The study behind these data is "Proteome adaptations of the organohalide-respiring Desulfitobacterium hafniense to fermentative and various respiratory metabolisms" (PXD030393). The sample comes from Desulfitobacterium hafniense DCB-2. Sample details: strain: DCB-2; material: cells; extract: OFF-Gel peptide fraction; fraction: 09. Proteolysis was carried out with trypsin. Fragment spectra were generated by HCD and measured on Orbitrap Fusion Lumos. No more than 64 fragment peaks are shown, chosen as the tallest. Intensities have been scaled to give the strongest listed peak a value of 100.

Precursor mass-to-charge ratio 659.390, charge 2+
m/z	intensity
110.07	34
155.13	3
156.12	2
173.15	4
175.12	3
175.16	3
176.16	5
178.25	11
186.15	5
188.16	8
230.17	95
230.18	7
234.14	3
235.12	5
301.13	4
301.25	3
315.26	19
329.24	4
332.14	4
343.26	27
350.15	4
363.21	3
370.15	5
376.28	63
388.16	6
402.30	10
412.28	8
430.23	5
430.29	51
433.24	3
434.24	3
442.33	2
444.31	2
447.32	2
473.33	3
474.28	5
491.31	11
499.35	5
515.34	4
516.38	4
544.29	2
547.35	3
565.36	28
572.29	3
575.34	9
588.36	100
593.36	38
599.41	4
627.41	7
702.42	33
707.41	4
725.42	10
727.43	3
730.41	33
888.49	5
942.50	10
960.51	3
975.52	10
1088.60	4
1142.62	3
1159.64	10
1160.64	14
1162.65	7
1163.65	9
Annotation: 376.28 (y1 +K[TMT6plex]) | 491.31 (y2 +D) | 588.36 (y3 +P) | 725.42 (y4 +H) | 363.21 (y4 2+) | 888.49 (y5 +Y) | 975.52 (y6 +S) | 343.26 (b1 +[TMT6plex]-L) | 430.29 (b2 +S) | 593.36 (b3 +Y) | 730.41 (b4 +H) | 942.50 (b6 +PD) | 474.28 (y2-NH3) | 707.41 (y4-H2O) | 412.28 (b2-H2O) | 575.34 (b3-H2O) | 315.26 (a1) | 402.30 (a2) | 565.36 (a3) | 702.42 (a4) | 235.12 (internal HP) | 301.13 (internal YH) | 350.15 (internal HPD) | 370.15 (internal SYH-H2O) | 388.16 (internal SYH) | 110.07 (Imm-H) | 230.17 (cleaved tag)
Assignment: [TMT6plex]-LSYHPDK[TMT6plex]
Assignment confidence: 0.99
PTMs: a TMT 6/10/11-plex tag on the N-terminus and a TMT 6/10/11-plex tag on K7
Formula: C55[13C]8H98N12[15N]2O16
Theoretical neutral mass: 1316.7494 Da
Explained intensity: 79%
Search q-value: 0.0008
Protein match: Phosphatidylglycerol lysyltransferase C-terminal domain-containing protein (Dhaf_2382, B8FTH7)
Position in protein: 282-288
Protein's organism: Desulfitobacterium hafniense
Neutral mass: 1316.765 Da
Residues whose order the peaks leave open: none